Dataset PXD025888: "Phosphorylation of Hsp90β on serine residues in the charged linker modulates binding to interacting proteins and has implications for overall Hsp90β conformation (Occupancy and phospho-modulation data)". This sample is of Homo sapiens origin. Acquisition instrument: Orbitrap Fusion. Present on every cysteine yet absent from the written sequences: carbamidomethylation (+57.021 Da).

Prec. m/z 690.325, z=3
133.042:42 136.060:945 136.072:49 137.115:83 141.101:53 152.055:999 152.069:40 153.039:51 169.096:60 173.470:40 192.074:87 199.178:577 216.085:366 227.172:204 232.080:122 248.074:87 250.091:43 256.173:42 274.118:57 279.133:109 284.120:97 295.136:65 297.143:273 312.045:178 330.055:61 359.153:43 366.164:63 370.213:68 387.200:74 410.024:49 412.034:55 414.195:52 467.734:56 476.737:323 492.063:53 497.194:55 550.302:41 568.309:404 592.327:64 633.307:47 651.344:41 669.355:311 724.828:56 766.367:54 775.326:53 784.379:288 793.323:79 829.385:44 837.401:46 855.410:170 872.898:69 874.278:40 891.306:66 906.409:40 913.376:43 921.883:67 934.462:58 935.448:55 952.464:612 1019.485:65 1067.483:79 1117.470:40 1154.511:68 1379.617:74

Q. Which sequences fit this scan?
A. ILCK[Label:13C(6)15N(2)]S[Phospho]PQSDPADTPTNTK[Label:13C(6)15N(2)], probability 0.98

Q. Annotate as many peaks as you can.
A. 133.042: Imm-C(cam); 137.115: y1-H2O; 141.101: internal PA-CO; 169.096: internal PA; 199.178: a2; 227.172: b2; 256.173: y2; 274.118: internal LC; 284.120: internal DPA; 297.143: internal CK[Label:13C(6)15N(2)]; 370.213: y3; 387.200: b3; 414.195: internal TPTN; 467.734: y9-H2O++; 476.737: y9++; 550.302: y5-H2O; 568.309: y5; 592.327: b5-H3PO4; 651.344: y6-H2O; 669.355: y6; 724.828: y14-H3PO4++; 766.367: y7-H2O; 784.379: y7; 837.401: y8-H2O; 855.410: y8; 872.898: y16-H3PO4++; 913.376: y16-NH3++; 921.883: y16++; 934.462: y9-H2O; 935.448: y9-NH3; 952.464: y9; 1019.485: b9-H3PO4; 1067.483: y10; 1117.470: b9; 1154.511: y11; 1379.617: y13

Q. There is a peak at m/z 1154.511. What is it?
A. The peak at m/z 1154.511 is y11: the last 11 residues (SDPADTPTNTK), charge 1+.

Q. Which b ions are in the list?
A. b2, b3 and b9.